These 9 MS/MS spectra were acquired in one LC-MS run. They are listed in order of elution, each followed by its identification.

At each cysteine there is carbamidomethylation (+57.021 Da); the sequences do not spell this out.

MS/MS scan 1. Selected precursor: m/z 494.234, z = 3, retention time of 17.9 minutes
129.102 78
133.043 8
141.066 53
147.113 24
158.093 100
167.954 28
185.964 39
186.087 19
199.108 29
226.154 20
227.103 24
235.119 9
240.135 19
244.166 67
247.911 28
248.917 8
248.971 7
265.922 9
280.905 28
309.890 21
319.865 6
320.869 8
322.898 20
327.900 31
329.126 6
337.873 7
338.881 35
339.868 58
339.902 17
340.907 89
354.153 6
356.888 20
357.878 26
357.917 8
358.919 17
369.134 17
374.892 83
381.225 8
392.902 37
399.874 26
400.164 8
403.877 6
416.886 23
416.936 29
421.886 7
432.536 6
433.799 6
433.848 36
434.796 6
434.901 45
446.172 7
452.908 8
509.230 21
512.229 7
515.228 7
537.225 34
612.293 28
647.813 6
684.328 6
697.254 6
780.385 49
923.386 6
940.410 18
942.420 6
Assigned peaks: y1 147.113; y2 244.166; y3 381.225; y5 612.293; y7 780.385; y8 940.410; b2 186.087; y1-H2O 129.102; y2-H2O 226.154; y8-NH3 923.386; a2 158.093; internal-CPA 329.126; internal-CAH 369.134; internal-PACA 400.164; internal-PEKC 515.228; internal-PACAH 537.225; imm C(cam) 133.043
Sequence: NAPEKCPACAHPK via the M+1 peak (99%)
Mods: only the fixed ones | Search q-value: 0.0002 | Protein: Rubrerythrin (TDE_0434, Q73QK9)

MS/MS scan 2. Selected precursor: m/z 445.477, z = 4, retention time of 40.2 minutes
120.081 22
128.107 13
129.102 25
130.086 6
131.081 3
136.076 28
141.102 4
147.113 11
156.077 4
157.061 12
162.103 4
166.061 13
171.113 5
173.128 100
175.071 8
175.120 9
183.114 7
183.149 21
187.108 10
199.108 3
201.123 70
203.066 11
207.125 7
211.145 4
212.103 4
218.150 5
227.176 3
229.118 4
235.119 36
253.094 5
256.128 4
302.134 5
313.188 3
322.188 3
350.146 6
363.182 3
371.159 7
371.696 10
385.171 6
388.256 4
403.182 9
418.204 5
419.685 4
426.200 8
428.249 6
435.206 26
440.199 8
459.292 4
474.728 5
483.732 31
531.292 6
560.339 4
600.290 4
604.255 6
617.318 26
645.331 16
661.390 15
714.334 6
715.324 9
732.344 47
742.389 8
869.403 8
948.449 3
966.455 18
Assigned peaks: y1 147.113; y5 617.318; y6 732.344; y7 869.403; y7(2+) 435.206; y8 966.455; y8(2+) 483.732; b2 201.123; b4 403.182; y1-H2O 129.102; y1-NH3 130.086; y5-NH3 600.290; y6-NH3 715.324; b2-H2O 183.114; b4-H2O 385.171; a2 173.128; internal-TP-CO 171.113; internal-SD-CO 175.071; internal-PI-CO 183.149; internal-TP 199.108; internal-SD 203.066; internal-PH-CO 207.125; internal-PI 211.145; internal-PH 235.119; internal-HN(+0.98) 253.094; internal-SDV 302.134; internal-PHN(+0.98) 350.146
Sequence: SISDVTPIPHN(+0.98)GCRPK (90%)
Mods: deamidation on N11 | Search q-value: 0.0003 | Protein: Small ribosomal subunit protein uS11 (rpsK, Q73PK9)

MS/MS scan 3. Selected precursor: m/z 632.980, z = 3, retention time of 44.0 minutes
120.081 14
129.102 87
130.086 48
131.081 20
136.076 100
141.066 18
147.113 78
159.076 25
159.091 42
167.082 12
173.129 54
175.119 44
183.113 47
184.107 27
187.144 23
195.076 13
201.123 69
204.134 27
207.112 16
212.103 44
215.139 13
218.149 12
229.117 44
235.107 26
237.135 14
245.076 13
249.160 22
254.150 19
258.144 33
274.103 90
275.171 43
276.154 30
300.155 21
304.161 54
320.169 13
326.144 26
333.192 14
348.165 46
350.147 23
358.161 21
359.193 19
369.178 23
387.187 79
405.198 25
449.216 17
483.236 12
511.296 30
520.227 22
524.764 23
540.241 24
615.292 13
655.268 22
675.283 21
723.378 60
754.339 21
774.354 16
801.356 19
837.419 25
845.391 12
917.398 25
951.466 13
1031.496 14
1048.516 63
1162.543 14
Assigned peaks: y1 147.113; y2 204.134; y3 275.171; y5 511.296; y7 723.378; y8 837.419; y9 951.466; y10 1048.516; y10(2+) 524.764; b2 201.123; b4 387.187; y1-H2O 129.102; y1-NH3 130.086; y3-NH3 258.144; y10-NH3 1031.496; b2-H2O 183.113; b3-H2O 254.150; b4-H2O 369.178; a2 173.129; a4 359.193; internal-SA-CO 131.081; internal-SA-H2O 141.066; internal-SA 159.076; internal-NP-CO 184.107; internal-YA-CO 207.112; internal-NP 212.103; internal-DL 229.117; internal-YA 235.107; internal-HV 237.135; internal-SAD 274.103; internal-ADL 300.155; internal-NPN 326.144; internal-PDH 350.147; internal-PDHV 449.216; internal-PNNPDH 675.283; imm Y 136.076
Sequence: ISADLYANPNNPDHVAGK via the M+1 peak (99%)
Mods: none | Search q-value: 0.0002 | Protein: Citrate lyase alpha chain (citF, Q73M78)

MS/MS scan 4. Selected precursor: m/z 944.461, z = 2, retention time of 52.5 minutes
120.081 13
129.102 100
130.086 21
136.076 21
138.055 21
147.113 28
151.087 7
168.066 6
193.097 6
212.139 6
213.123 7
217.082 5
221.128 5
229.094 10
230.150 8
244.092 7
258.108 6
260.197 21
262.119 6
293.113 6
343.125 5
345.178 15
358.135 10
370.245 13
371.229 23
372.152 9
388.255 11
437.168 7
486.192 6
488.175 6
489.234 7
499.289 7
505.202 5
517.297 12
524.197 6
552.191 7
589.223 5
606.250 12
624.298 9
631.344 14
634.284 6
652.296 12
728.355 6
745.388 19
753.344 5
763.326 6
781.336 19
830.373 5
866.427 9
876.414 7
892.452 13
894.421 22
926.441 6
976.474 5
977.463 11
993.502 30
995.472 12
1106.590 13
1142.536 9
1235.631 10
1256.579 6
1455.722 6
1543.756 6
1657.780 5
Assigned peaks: y1 147.113; y2 260.197; y3 388.255; y4 517.297; y5 631.344; y6 745.388; y7 892.452; y8 993.502; y9 1106.590; y10 1235.631; y12 1455.722; y12(2+) 728.355; y14 1657.780; b2 230.150; b3 345.178; b5 489.234; b6 652.296; b7 781.336; b8 894.421; b9 995.472; b10 1142.536; b11 1256.579; y1-H2O 129.102; y1-NH3 130.086; y3-H2O 370.245; y3-NH3 371.229; y4-H2O 499.289; y8-NH3 976.474; b2-H2O 212.139; b2-NH3 213.123; b6-H2O 634.284; b7-H2O 763.326; b8-H2O 876.414; b9-H2O 977.463; a6 624.298; a7 753.344; a8 866.427; internal-TD 217.082; internal-NN 229.094; internal-NE 244.092; internal-EQ 258.108; internal-FN 262.119; internal-YE 293.113; internal-NNE 358.135; internal-NEQ 372.152; internal-SGYE 437.168; internal-NNEQ 486.192; internal-FNNE 505.202; imm F 120.081; imm Y 136.076
Sequence: KTDSGYEITFNNEQLK via the M+1 peak (99%)
Mods: none | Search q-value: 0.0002 | Protein: Lipoprotein (TDE_2188, Q73KM9)

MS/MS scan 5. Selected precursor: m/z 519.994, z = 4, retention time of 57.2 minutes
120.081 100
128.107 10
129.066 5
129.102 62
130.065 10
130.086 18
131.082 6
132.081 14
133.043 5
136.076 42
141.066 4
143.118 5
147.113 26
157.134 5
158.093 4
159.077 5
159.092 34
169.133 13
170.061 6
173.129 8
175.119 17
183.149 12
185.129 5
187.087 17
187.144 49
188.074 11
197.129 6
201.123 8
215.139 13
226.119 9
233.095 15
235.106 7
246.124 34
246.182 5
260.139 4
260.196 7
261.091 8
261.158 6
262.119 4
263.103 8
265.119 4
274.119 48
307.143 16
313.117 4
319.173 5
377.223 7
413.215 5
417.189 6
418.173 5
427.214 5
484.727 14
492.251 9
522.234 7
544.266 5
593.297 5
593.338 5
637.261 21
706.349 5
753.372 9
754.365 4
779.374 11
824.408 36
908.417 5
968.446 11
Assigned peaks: y1 147.113; y2 307.143; y4 522.234; y5 637.261; b5 706.349; b6(2+) 427.214; b7 968.446; b7(2+) 484.727; y1-H2O 129.102; y1-NH3 130.086; y3-H2O 417.189; y3-NH3 418.173; imm F 120.081; imm C(cam) 133.043; imm Y 136.076
Sequence: RKEYEFDFNPIDSQCK via the M+1 peak (90%)
Mods: only the fixed ones | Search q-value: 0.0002 | Protein: Queuine tRNA-ribosyltransferase (tgt, Q73QK5)

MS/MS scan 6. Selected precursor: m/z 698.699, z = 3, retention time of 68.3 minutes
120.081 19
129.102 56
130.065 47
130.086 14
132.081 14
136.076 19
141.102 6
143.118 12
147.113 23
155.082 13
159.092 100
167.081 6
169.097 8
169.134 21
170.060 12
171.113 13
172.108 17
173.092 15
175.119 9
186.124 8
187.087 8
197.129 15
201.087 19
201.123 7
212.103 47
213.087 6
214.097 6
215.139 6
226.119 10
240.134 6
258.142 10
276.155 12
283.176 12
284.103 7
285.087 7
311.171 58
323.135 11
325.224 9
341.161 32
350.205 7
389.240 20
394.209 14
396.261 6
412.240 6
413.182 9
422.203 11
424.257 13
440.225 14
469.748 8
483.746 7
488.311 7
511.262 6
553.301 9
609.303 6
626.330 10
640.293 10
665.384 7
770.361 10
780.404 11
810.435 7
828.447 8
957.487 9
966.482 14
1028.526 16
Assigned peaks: y1 147.113; y2 276.155; y3 389.240; y4 488.311; y6(2+) 350.205; y7 828.447; y8 957.487; y9 1028.526; b5 626.330; b7 780.404; b8 966.482; b8(2+) 483.746; y1-H2O 129.102; y1-NH3 130.086; y2-H2O 258.142; y7-H2O 810.435; b2-H2O 284.103; b3-NH3 413.182; b5-NH3 609.303; internal-PNV 311.171; internal-KPV 325.224; internal-PGW 341.161; internal-PNVI 424.257; internal-PNVIE 553.301; imm W 159.092
Sequence: WDKPVPGWVAEEPNVIEK via the M+1 peak (99%)
Mods: none | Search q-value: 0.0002 | Protein: Lipoprotein (TDE_0731, Q73PR5)

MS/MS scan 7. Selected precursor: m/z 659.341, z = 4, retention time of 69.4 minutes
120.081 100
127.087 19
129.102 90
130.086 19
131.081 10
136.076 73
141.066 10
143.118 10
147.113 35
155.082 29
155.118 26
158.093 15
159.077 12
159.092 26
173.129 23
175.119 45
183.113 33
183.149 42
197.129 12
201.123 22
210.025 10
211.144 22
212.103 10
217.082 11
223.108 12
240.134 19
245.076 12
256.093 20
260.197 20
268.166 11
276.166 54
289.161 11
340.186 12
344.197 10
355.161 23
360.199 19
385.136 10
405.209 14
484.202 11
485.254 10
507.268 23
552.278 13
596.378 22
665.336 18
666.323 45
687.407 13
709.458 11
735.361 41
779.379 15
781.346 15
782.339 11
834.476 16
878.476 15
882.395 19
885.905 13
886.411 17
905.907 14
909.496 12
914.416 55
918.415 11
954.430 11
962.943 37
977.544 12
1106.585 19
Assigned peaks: y1 175.119; y2 276.166; y3 405.209; y4 552.278; y5 666.323; y6 781.346; y7 882.395; y12(2+) 735.361; y15(2+) 885.905; y16(2+) 914.416; y17(2+) 962.943; b6 596.378; b7 709.458; y1-NH3 158.093; y16-NH3(2+) 905.907; y17-NH3(2+) 954.430; internal-PGG 212.103; internal-GPL 268.166; imm F 120.081; y15(2+) isotope 886.411
Sequence: IKGPLSLPGGEDNRGFITDNFETR via the M+1 peak (98%)
Mods: none | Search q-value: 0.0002 | Protein: N-acetyltransferase domain-containing protein (TDE_1481, Q73MM7)

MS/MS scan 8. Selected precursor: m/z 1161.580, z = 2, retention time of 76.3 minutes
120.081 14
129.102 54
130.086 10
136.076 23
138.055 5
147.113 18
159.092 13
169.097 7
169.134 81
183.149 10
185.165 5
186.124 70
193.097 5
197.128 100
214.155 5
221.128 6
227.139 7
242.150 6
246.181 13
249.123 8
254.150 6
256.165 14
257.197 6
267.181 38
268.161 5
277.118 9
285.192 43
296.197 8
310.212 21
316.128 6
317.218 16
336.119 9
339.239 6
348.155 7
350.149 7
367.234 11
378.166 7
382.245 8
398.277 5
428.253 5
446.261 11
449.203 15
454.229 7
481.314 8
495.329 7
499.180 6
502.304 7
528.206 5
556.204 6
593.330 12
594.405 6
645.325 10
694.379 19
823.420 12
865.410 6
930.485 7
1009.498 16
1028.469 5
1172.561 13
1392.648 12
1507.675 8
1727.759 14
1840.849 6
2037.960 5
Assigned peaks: y1 147.113; y2 246.181; y3 317.218; y4 446.261; y5 593.330; y6 694.379; y7 823.420; y8 1009.498; y9 1172.561; y11 1392.648; y12 1507.675; y14 1727.759; y15 1840.849; b2 186.124; b3 285.192; b4 382.245; b5 481.314; y1-H2O 129.102; y1-NH3 130.086; y4-H2O 428.253; b2-NH3 169.097; b3-H2O 267.181; a3 257.197; internal-VP-CO 169.134; internal-VP 197.128; internal-TF-CO 221.128; internal-TF 249.123; internal-FE 277.118; internal-VPV 296.197; internal-PVI 310.212; internal-WE 316.128; internal-GYD 336.119; internal-FEA 348.155; internal-YW 350.149; internal-PVIG 367.234; internal-ETF 378.166; internal-IGYD 449.203; internal-YDGY 499.180; internal-PVIGYD 645.325; imm F 120.081; imm Y 136.076; imm W 159.092
Sequence: GKVPVIGYDGYYWETFEAVK via the M+1 peak (99%)
Mods: none | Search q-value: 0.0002 | Protein: Hemin-binding protein B (hbpB, Q73L11)

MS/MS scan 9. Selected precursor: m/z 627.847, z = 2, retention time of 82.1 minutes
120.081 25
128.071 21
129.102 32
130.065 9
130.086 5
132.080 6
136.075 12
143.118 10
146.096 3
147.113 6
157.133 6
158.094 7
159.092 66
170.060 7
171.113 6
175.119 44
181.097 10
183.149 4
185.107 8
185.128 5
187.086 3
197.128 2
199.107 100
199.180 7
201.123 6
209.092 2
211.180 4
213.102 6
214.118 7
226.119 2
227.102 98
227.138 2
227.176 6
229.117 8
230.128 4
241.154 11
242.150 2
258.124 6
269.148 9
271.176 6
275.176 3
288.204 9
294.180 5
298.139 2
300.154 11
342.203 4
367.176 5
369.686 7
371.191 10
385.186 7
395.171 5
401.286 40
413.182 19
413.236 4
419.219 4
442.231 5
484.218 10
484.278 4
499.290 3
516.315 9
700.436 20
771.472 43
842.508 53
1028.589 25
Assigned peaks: y1 175.119; y2 288.204; y3 401.286; y4 516.315; y6 700.436; y7 771.472; y8 842.508; y9 1028.589; b2 227.102; b3 413.182; b4 484.218; y1-NH3 158.094; y2-NH3 271.176; y4-NH3 499.290; b2-H2O 209.092; b3-H2O 395.171; a1 128.071; a2 199.107; a3 385.186; internal-AI-CO 157.133; internal-AI 185.128; internal-LL-CO 199.180; internal-ID-CO 201.123; internal-AAA 214.118; internal-LL 227.176; internal-ID 229.117; internal-AW-CO 230.128; internal-AW 258.124; internal-AID 300.154; internal-IDL 342.203; internal-AAID 371.191; internal-AIDL 413.236; imm W 159.092
Sequence: (+26.02)-EAWAAAIDLLR (90%)
Mods: an acetaldehyde adduct on the N-terminus | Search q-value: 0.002 | Protein: Oligopeptide/dipeptide ABC transporter, ATP-binding protein (TDE_1068, F7IU52)

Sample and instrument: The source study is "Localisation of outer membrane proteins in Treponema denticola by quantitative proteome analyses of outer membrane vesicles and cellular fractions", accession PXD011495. The sample was prepared from Treponema denticola ATCC 35405. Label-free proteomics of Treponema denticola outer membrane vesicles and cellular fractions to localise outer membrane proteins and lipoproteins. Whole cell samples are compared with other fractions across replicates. Recorded for this sample: strain: ATCC 35405. Cleaved with trypsin. The mass spectrometer used for acquisition was Q Exactive.